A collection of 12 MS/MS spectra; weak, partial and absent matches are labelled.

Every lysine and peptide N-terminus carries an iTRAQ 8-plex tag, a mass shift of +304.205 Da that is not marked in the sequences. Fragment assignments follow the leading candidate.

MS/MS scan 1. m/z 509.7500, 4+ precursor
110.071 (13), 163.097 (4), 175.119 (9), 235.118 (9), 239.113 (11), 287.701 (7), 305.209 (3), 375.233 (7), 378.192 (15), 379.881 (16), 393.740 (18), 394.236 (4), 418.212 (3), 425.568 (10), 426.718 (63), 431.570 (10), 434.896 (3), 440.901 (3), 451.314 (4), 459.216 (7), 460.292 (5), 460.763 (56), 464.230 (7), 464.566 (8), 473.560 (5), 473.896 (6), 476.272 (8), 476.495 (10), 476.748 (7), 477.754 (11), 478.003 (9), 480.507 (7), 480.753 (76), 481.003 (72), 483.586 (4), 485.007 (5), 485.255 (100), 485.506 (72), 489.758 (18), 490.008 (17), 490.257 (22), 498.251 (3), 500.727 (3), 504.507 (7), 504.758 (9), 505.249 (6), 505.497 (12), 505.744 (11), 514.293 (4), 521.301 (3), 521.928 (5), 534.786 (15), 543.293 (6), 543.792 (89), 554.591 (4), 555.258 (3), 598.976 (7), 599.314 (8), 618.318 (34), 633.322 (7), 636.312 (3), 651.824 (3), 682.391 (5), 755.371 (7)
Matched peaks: {"Imm-H": 110.071, "y1": 175.119, "internal PH": 235.118, "b2 2+": 287.701, "cleaved tag": 305.209, "y3": 375.233, "y6 2+": 378.192, "b4 2+": 393.740, "y7 2+": 426.718, "b10 3+": 473.560, "b10 3+ iso1": 473.896, "parent-H3PO4 4+": 485.255, "parent-H3PO4 4+ iso1": 485.506, "y4": 490.257, "parent-H2O 4+": 505.249, "parent-NH3 4+": 505.497, "parent-NH3 4+ iso1": 505.744, "b8-H3PO4 2+": 543.792, "b12 3+": 554.591, "y5": 618.318, "y6": 755.371}
Best match: LRPDGSSS[Phospho]PHQDISR
Posterior probability: 0.60
Runners-up: LRPDGSS[Phospho]SPHQDISR, probability 0.20; LRPDGS[Phospho]SSPHQDISR, probability 0.15
These differ only in where the modification sits.
From protein: Uncharacterized protein (PHATRDRAFT_47038, B7G288); Residues: 90-104; Measured neutral mass: 2034.971 Da

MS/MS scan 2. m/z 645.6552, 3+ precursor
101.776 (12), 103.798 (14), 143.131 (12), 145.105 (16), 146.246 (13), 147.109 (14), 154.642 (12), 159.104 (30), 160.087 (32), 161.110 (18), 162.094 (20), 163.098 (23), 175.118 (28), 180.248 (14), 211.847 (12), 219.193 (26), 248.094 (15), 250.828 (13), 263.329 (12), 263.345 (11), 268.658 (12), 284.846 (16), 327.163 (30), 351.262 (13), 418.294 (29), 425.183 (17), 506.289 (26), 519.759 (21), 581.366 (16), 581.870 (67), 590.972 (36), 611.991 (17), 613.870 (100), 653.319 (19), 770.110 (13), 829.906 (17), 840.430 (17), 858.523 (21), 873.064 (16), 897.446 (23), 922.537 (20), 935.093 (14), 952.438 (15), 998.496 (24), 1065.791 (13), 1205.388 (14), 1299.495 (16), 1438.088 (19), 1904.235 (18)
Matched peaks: {"y1": 175.118, "b2": 506.289, "b3": 653.319, "y8": 840.430, "y9": 897.446, "y10": 998.496}
Best match: SNM[Oxidation]VNATGGAYATTTR
Posterior probability: 0.90
Mods: oxidation on M3; Formula: C72[13C]7H131N24[15N]O29S; Precursor error: -1.7 ppm; Share of listed intensity explained: 13%; From protein: VWFA domain-containing protein (PHATRDRAFT_54892, B7G6X2); Residues: 496-511; Measured neutral mass: 1933.944 Da

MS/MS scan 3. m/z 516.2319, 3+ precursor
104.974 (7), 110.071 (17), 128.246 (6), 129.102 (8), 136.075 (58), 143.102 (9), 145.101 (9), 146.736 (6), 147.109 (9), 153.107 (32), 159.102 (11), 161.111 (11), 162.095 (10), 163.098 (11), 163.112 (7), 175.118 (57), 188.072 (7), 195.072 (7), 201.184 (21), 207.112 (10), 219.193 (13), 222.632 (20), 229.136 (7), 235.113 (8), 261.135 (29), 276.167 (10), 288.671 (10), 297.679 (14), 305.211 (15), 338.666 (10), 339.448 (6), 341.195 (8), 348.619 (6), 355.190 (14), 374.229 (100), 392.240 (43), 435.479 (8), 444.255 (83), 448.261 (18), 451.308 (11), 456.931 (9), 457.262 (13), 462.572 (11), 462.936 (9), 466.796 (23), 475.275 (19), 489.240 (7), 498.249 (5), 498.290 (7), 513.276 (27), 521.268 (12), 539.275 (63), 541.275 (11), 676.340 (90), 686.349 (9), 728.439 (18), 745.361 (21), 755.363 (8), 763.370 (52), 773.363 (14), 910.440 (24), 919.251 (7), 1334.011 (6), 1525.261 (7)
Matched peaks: {"Imm-Y": 136.075, "y1": 175.118, "y4 2+": 222.632, "y2": 276.167, "cleaved tag": 305.211, "b1": 392.240, "y4": 444.255, "y5-H3PO4": 513.276, "b2-H2O": 521.268, "b2": 539.275, "y6-H3PO4": 676.340, "b3": 686.349, "b4-H2O": 755.363, "y7-H3PO4": 763.370, "y8-H3PO4": 910.440}
Best match: SM[Oxidation]FSYS[Phospho]PATR
Posterior probability: 0.99
Mods: oxidation on M2 and phosphorylation on S6; Formula: C57[13C]7H100N16[15N]O23PS; Precursor error: -6.6 ppm; Share of listed intensity explained: 47%; From protein: Uncharacterized protein (PTTT1_LOCUS53280, A0A8J9SJU3); Residues: 62-71; Measured neutral mass: 1545.674 Da

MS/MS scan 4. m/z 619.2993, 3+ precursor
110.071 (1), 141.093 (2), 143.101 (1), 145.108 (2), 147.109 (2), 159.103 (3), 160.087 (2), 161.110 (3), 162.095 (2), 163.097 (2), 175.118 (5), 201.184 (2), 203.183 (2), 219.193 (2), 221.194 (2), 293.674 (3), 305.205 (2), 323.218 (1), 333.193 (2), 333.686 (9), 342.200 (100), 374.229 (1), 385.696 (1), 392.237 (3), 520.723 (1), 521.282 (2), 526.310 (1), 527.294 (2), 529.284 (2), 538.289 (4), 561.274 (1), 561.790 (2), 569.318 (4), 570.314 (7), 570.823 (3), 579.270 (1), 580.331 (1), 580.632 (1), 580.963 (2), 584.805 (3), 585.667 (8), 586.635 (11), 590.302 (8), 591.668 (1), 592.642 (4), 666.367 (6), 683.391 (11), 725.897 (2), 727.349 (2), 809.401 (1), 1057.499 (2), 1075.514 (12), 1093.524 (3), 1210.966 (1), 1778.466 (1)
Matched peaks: {"y1": 175.118, "y5 2+": 293.674, "y6-NH3 2+": 333.686, "y6 2+": 342.200, "b1": 392.237, "b2": 521.282, "y5-NH3": 569.318, "y11 2+": 584.805, "parent-H3PO4 3+": 586.635, "b3-H3PO4": 590.302, "y6-NH3": 666.367, "y6": 683.391, "b8-H3PO4": 1075.514}
Best match: SES[Phospho]PTATDPPRSAR
Posterior probability: 0.98
Mods: phosphorylation on S3; Formula: C66[13C]7H123N23[15N]O30P; Precursor error: -1.0 ppm; Share of listed intensity explained: 66%; From protein: Uncharacterized protein (PHATRDRAFT_49838, B7GC08); Residues: 537-550; Measured neutral mass: 1854.876 Da

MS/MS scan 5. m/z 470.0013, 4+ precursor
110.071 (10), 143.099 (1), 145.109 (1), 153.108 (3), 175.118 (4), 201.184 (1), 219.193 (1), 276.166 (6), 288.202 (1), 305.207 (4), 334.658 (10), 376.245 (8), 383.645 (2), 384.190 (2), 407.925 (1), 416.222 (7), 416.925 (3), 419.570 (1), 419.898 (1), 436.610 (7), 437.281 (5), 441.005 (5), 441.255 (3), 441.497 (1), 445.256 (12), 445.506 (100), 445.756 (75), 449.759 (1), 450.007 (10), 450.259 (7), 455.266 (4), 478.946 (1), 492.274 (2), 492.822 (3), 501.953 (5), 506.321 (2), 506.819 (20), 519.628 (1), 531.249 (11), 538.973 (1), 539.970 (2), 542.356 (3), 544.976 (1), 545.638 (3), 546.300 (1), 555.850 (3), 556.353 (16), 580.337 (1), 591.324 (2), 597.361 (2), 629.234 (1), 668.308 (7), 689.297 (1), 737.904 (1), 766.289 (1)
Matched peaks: {"Imm-H": 110.071, "y1": 175.118, "y2": 276.166, "y6-H3PO4 2+": 334.658, "b1": 376.245, "y6 2+": 383.645, "y7-H3PO4 2+": 384.190, "y4-H3PO4": 416.222, "b6 3+": 416.925, "parent-H3PO4 4+": 445.506, "parent-H3PO4 4+ iso1": 445.756, "b7 3+": 455.266, "b8 3+": 478.946, "b4 2+": 506.819, "y5-H3PO4": 531.249, "b5 2+": 556.353, "b3": 580.337, "y5": 629.234, "y6-H3PO4": 668.308, "y6": 766.289}
Best match: AFGKVHDAS[Phospho]TR
Posterior probability: 0.95
Mods: phosphorylation on S9; Formula: C65[13C]14H130N23[15N]2O25P; Precursor error: -3.0 ppm; Share of listed intensity explained: 74%; From protein: Uncharacterized protein (PTTT1_LOCUS41962, A0A8J9TJT0); Residues: 8-18; Measured neutral mass: 1875.976 Da

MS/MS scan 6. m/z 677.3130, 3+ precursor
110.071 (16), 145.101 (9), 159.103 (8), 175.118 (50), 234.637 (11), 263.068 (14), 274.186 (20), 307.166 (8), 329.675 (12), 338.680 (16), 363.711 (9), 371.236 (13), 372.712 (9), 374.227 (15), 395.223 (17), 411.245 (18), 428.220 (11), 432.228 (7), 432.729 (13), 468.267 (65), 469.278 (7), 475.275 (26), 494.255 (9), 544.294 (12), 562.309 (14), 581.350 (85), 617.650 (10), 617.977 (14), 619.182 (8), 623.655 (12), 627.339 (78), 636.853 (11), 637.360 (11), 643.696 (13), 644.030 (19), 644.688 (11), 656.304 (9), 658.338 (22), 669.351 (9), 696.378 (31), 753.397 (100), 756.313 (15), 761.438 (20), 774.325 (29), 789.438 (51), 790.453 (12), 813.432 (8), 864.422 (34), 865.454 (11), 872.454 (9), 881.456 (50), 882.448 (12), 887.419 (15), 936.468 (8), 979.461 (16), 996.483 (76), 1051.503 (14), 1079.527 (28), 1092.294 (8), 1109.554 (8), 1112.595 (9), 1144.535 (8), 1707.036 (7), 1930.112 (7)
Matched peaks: {"Imm-H": 110.071, "y1": 175.118, "y4 2+": 234.637, "internal M[Oxidation]D": 263.068, "y2": 274.186, "y3": 411.245, "y8-H2O 2+": 432.228, "y4": 468.267, "b2-H3PO4": 475.275, "b3-H3PO4": 562.309, "y5": 581.350, "y6": 696.378, "y7": 753.397, "b4": 774.325, "b5-H3PO4": 789.438, "y8-NH3": 864.422, "y8": 881.456, "b5": 887.419, "b6-H3PO4": 936.468, "y9-NH3": 979.461, "y9": 996.483, "b7-H3PO4": 1051.503}
Best match: S[Phospho]TSNLM[Oxidation]DQGDIGHVR
Posterior probability: 0.95
Mods: phosphorylation on S1 and oxidation on M6; Formula: C72[13C]7H133N25[15N]O32PS; Precursor error: -3.5 ppm; Share of listed intensity explained: 57%; From protein: Sulfate transporter (PHATRDRAFT_42556, B7FRQ0); Residues: 876-890; Measured neutral mass: 2028.917 Da

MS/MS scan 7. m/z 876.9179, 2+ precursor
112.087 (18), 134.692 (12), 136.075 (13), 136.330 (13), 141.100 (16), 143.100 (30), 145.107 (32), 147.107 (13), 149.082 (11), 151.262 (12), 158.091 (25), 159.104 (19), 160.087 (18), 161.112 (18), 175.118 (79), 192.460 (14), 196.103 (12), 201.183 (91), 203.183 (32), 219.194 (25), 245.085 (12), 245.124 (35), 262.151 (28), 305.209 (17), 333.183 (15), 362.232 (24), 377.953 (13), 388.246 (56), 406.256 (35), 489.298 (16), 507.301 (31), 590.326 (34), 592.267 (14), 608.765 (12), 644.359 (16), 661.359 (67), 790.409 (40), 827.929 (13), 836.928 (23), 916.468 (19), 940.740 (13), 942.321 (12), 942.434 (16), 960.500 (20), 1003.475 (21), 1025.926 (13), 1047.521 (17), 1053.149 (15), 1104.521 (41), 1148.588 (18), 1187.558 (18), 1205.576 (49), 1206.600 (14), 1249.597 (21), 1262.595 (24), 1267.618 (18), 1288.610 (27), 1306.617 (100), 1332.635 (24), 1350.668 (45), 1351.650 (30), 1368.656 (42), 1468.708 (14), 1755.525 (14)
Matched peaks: {"Imm-R-NH3": 112.087, "y1-NH3": 158.091, "y1": 175.118, "y2-NH3": 245.124, "y2": 262.151, "cleaved tag": 305.209, "y3": 333.183, "b1": 406.256, "b2-H2O": 489.298, "b2": 507.301, "y6": 590.326, "y7": 661.359, "y8": 790.409, "parent-H3PO4 2+": 827.929, "y11-H3PO4": 1047.521, "y13-H3PO4": 1249.597}
Best match: TTTS[Phospho]TSEAGSLASR
Posterior probability: 0.40
Runners-up: TTT[Phospho]STSEAGSLASR, probability 0.30; TTTSTS[Phospho]EAGSLASR, probability 0.15; TTTST[Phospho]SEAGSLASR, probability 0.10
These differ only in where the modification sits.
From protein: Uncharacterized protein (PHATRDRAFT_48485, B7G7B1); Residues: 77-90; Measured neutral mass: 1751.821 Da

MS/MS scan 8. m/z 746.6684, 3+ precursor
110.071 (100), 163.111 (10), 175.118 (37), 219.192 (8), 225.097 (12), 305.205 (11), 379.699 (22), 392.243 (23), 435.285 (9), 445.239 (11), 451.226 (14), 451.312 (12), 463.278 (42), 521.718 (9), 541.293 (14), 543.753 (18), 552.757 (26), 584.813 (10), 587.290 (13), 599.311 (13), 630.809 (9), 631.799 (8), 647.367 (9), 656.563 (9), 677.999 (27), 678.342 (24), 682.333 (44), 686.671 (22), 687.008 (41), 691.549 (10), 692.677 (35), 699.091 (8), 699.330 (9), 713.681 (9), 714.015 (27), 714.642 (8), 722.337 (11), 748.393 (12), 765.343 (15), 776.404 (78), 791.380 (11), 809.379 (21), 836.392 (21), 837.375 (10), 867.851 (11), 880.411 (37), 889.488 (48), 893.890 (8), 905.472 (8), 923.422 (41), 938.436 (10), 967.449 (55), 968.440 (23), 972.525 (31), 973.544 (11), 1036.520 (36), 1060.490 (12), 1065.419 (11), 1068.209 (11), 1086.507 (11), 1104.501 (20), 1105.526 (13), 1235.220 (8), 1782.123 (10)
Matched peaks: {"Imm-H": 110.071, "y1": 175.118, "internal HS": 225.097, "b1": 392.243, "a2": 435.285, "y3": 451.226, "b2": 463.278, "y10-H3PO4 2+": 552.757, "b8 2+": 587.290, "b9 2+": 630.809, "b4": 647.367, "parent-H3PO4 3+": 714.015, "y6-H3PO4": 722.337, "b5": 776.404, "y7-H3PO4": 809.379, "y8-H3PO4": 880.411, "b6": 889.488, "y9-H3PO4": 967.449, "b7-CH4SO": 972.525, "b7": 1036.520, "y9": 1065.419, "y10-H3PO4": 1104.501}
Best match: SAPSELM[Oxidation]HSASTTS[Phospho]FER
Posterior probability: 0.65
Runners-up: SAPSELM[Oxidation]HSAST[Phospho]TSFER, probability 0.15; SAPSELM[Oxidation]HSASTT[Phospho]SFER, probability 0.15; SAPSELM[Oxidation]HSAS[Phospho]TTSFER, probability 0.05
These differ only in where the modification sits.
From protein: Uncharacterized protein (PHATRDRAFT_45084, B7FWE7); Residues: 627-643; Measured neutral mass: 2236.983 Da

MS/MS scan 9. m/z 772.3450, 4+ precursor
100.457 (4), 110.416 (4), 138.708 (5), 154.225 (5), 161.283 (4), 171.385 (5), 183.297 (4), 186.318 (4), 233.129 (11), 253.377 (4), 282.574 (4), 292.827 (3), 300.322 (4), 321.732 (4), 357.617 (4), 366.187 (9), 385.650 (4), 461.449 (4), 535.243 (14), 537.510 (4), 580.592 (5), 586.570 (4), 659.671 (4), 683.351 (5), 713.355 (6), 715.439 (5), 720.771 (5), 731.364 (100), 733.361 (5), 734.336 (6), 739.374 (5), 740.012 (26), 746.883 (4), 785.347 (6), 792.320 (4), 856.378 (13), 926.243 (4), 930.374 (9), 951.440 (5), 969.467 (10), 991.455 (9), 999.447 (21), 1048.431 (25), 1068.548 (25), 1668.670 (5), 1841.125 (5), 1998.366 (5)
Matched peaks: {"y7 2+": 366.187, "y5": 535.243, "y7-H2O": 713.355, "y7": 731.364, "b4": 785.347, "b5": 856.378, "b6": 969.467, "b16-H3PO4 2+": 999.447, "b16 2+": 1048.431, "b7": 1068.548}
Best match: DYSDAIVPHNPS[Phospho]GEDNPYPVGSSER
Posterior probability: 0.70
Runners-up: DYSDAIVPHNPSGEDNPY[Phospho]PVGSSER, probability 0.20
These differ only in where the modification sits.
From protein: Uncharacterized protein (PHATRDRAFT_45689, B7FYJ4); Residues: 264-288; Measured neutral mass: 3085.351 Da

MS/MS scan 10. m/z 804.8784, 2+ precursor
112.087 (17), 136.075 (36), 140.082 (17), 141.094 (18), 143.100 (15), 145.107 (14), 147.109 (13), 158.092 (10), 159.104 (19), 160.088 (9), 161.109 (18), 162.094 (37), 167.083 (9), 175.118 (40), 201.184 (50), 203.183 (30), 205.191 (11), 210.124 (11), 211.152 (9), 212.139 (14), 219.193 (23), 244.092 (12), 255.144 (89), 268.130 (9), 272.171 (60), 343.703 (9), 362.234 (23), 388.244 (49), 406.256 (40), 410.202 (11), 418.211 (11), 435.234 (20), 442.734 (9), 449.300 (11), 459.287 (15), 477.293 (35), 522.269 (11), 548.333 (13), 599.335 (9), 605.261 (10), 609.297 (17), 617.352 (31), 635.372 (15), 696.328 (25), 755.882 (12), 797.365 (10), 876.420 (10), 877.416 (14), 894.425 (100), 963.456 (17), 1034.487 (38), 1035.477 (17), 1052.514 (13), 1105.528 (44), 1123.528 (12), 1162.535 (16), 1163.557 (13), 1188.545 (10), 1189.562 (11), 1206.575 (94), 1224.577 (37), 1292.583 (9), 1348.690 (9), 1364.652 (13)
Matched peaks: {"Imm-R-NH3": 112.087, "Imm-Y": 136.075, "y1-NH3": 158.092, "y1": 175.118, "y2-NH3": 255.144, "y2": 272.171, "b1": 406.256, "y3-NH3": 418.211, "y3": 435.234, "a2": 449.300, "b2-H2O": 459.287, "b2": 477.293, "y4": 522.269, "b3": 548.333, "y5": 609.297, "b4-H3PO4": 617.352, "y6": 696.328, "parent-H3PO4 2+": 755.882, "y7": 797.365, "y8-H2O": 876.420, "y8": 894.425, "y9-H3PO4": 963.456, "y10-H3PO4": 1034.487, "y11-H3PO4": 1105.528}
Best match: TAAS[Phospho]PTSSSYPR
Posterior probability: 0.95
Mods: phosphorylation on S4; Formula: C58[13C]7H106N18[15N]O26P; Precursor error: -4.8 ppm; Share of listed intensity explained: 49%; From protein: SUZ domain-containing protein (PTTT1_LOCUS12310, A0A8J9X2U5); Residues: 522-533; Measured neutral mass: 1607.742 Da

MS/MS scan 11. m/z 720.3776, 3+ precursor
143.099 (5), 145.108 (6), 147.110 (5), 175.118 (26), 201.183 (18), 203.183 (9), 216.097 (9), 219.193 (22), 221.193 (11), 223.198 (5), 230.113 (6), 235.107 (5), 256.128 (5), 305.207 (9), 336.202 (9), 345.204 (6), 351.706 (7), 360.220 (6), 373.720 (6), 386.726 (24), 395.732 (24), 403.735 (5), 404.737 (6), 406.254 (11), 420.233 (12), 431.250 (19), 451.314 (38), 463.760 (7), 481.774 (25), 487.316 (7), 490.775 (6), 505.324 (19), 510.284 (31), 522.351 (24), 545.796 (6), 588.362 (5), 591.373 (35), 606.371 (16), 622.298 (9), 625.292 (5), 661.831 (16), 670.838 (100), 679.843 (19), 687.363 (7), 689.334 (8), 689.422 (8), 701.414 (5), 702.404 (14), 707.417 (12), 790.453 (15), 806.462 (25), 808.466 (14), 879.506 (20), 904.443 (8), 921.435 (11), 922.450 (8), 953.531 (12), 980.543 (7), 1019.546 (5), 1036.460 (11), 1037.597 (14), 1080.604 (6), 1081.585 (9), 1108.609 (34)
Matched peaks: {"internal ATG": 230.113, "y4-H3PO4 2+": 360.220, "y5-H3PO4 2+": 403.735, "b1": 406.254, "y1": 451.314, "b2-H2O": 487.316, "b2": 505.324, "y2": 522.351, "b3-H2O": 588.362, "y3-H3PO4": 591.373, "b3": 606.371, "b4": 707.417, "b5-H2O": 790.453, "y5-H3PO4": 806.462, "b5": 808.466, "b6": 879.506, "y5": 904.443, "y6-H3PO4": 953.531, "b7": 980.543, "b8-H2O": 1019.546, "a9": 1080.604, "y8-H3PO4": 1081.585, "b9": 1108.609}
Best match: TVTTTATGAFSQS[Phospho]AK
Posterior probability: 0.98
Mods: phosphorylation on S13; Formula: C76[13C]14H152N23[15N]2O33P; Precursor error: -1.0 ppm; Share of listed intensity explained: 38%; From protein: Uncharacterized protein (PHATRDRAFT_46356, B7G0Y3); Residues: 756-770; Measured neutral mass: 2158.111 Da

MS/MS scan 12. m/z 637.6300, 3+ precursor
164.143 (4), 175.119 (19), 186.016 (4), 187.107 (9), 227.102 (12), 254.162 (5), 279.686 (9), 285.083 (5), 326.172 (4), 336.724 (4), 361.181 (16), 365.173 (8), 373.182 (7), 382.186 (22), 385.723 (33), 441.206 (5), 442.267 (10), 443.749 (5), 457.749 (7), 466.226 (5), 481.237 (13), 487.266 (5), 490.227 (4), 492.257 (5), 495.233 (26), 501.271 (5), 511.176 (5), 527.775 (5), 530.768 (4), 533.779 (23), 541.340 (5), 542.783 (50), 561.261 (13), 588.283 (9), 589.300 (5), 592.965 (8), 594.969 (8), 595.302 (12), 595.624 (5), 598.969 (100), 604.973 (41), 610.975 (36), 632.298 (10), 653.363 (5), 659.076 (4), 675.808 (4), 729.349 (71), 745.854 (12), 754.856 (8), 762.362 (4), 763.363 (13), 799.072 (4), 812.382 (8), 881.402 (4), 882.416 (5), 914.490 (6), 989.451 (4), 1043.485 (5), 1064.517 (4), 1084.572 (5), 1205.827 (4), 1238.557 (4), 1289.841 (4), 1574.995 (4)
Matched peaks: {"y1": 175.119, "internal RP": 254.162, "b2 2+": 279.686, "y3": 361.181, "y7 2+": 365.173, "b4 2+": 385.723, "b6 2+": 457.749, "y4": 490.227, "b7-H2O 2+": 492.257, "b7 2+": 501.271, "b2-NH3": 541.340, "b8-H3PO4 2+": 542.783, "y5": 561.261, "parent-H3PO4 3+": 604.973, "y6": 632.298, "b10 2+": 675.808, "y7": 729.349, "y8-H3PO4": 812.382, "b6": 914.490, "y11-H3PO4": 1043.485, "b8-H3PO4": 1084.572}
Best match: PRPDGSST[Phospho]PAAEGER
Posterior probability: 0.85
Mods: phosphorylation on T8; Formula: C68[13C]7H124N24[15N]O31P; Precursor error: -8.2 ppm; Share of listed intensity explained: 43%; From protein: Triosephosphate isomerase (PTTT1_LOCUS40567, A0A8J9T2Y1); Residues: 2-16; Measured neutral mass: 1909.868 Da

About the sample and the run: This one is from Phaeodactylum tricornutum. Protease for the digest: trypsin. The experiment used LTQ Orbitrap Velos as its mass spectrometer.